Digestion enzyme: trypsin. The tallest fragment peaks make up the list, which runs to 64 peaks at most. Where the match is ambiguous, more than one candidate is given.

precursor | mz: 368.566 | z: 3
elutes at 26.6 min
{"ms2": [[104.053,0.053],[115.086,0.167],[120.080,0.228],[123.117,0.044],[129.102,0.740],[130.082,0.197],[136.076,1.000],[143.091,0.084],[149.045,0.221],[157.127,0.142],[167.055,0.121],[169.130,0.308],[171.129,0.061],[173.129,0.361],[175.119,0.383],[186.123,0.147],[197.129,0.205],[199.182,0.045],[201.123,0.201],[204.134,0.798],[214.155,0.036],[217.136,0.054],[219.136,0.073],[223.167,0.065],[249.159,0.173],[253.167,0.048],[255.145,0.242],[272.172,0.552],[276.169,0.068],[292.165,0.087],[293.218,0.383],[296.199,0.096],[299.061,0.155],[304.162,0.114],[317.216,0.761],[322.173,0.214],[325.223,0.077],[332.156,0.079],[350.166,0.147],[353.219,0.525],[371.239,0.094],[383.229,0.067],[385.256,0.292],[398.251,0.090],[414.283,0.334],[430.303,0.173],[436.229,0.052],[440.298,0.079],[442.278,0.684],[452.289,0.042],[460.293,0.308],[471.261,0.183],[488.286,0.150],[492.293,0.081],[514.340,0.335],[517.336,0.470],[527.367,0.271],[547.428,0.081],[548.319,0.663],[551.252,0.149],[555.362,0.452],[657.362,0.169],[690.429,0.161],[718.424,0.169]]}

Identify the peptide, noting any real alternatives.
YKPVVSILGK (confidence 98%)

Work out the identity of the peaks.
129.102: y1-18, 136.076: immonium Y, 186.123: y2-18, 204.134: y2, 292.165: b2, 296.199: internal-PVV, 317.216: y3, 325.223: internal-KPV, 383.229: internal-PVVS, 398.251: y8-17^2+, 430.303: y4, 460.293: a4, 471.261: b4-17, 488.286: b4, 517.336: y5, 657.362: b6-17
Likely also present: RITALYLPR [z=3] - 175.119: y1, 272.172: y2, 371.239: b3, 385.256: y3, 442.278: b4, 548.319: y4, 555.362: b5, 718.424: b6